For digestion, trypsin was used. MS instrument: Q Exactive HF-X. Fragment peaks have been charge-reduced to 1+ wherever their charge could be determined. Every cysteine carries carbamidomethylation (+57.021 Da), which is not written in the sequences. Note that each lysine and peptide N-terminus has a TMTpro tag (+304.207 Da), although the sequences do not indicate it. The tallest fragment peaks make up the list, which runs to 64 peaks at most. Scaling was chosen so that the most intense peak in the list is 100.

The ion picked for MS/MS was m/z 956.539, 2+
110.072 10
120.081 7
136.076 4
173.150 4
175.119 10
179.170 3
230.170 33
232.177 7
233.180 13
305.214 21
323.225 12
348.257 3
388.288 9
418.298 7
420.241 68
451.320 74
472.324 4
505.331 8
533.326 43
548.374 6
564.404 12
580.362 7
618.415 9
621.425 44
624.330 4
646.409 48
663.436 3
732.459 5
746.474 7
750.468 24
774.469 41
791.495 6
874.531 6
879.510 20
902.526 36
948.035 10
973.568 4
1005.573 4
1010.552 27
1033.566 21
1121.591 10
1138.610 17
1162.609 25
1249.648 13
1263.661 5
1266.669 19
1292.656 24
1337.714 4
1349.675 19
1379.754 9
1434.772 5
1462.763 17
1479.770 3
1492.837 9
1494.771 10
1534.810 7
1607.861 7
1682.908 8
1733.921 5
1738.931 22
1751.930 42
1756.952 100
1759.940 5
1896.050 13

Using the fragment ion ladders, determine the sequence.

Since the precursor at m/z 956.539 has charge 2+, its neutral mass is 1911.063 Da.

y-ion series, C-terminus onward, starting at 19.018 (water plus a proton):
y1 451.320: +432.302 = K(+304.21)
y2 564.404: +113.084 = L/I
y3 621.425: +57.021 = G
y4 750.468: +129.043 = E
y5 879.510: +129.042 = E
y6 1010.552: +131.042 = M
y7 1138.610: +128.058 = Q
y8 1266.669: +128.059 = Q
y9 1379.754: +113.085 = L/I
y10 1492.837: +113.083 = L/I
The last y ion falls 419.23 short of MH+, which corresponds to D with the terminal +304.21

The b series goes from the N-terminus, and its starting value is a proton (1.007):
b1 420.241: +419.234 = D with the terminal +304.21
b2 533.326: +113.085 = L/I
b3 646.409: +113.083 = L/I
b4 774.469: +128.060 = Q
b5 902.526: +128.057 = Q
b6 1033.566: +131.040 = M
b7 1162.609: +129.043 = E

Answer: the peptide is DLLQQMEEGLK, with calculated mass 1911.063 Da. The ladders do not distinguish L from I.

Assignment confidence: near certain
Annotation: 305.21 intact tag; 420.24 b(1); 451.32 y(1); 505.33 a(2); 533.33 b(2); 564.40 y(2); 618.42 a(3); 621.43 y(3); 646.41 b(3); 732.46 y(4)-H2O; 746.47 a(4); 750.47 y(4); 774.47 b(4); 874.53 a(5); 879.51 y(5); 902.53 b(5); 1005.57 a(6); 1010.55 y(6); 1033.57 b(6); 1121.59 y(7)-NH3; 1138.61 y(7); 1162.61 b(7); 1249.65 y(8)-NH3; 1266.67 y(8); 1379.75 y(9); 1492.84 y(10)